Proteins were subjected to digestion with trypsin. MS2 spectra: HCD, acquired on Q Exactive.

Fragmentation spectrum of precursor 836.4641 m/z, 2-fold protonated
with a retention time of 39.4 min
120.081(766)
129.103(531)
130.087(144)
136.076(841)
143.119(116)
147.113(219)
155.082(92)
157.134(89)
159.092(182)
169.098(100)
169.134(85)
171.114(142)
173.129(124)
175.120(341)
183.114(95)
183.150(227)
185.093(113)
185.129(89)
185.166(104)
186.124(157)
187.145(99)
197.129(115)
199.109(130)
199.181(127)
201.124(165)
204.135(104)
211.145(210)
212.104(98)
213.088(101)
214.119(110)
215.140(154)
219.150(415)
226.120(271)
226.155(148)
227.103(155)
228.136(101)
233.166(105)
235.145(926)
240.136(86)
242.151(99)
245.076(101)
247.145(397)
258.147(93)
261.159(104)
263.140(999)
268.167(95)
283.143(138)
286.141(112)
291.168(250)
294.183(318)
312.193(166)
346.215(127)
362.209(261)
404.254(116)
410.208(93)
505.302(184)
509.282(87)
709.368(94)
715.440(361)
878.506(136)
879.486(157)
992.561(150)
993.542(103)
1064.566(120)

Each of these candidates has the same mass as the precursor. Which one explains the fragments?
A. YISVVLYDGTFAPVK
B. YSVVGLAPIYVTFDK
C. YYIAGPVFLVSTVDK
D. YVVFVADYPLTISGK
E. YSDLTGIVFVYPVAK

Choice D (YVVFVADYPLTISGK). Ion matches (b and y): 1 for A, 1 for B, 1 for C, 12 for D and 1 for E.

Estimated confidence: secure, 99%
Interpreted peaks:
imm(F)	120.08
y1-H2O	129.10
y1-NH3	130.09
imm(Y)	136.08
int. VA-CO	143.12
y1	147.11
int. VA	171.11
int. IS-CO	173.13
int. IS-H2O	183.11
int. PL-CO	183.15
y2-H2O	186.12
int. LT-CO	187.15
int. LT-H2O	197.13
int. IS	201.12
y2	204.14
int. PL	211.15
int. LT	215.14
int. VF-CO	219.15
a2	235.15
int. ISG-H2O	240.14
int. VF	247.15
int. ISG	258.15
b2	263.14
int. VAD	286.14
y3	291.17
int. PLT-H2O	294.18
int. PLT	312.19
int. VVF	346.22
b3	362.21
y4	404.25
y5	505.30
b4	509.28
y7	715.44
y8	878.51
y9	993.54
y10	1064.57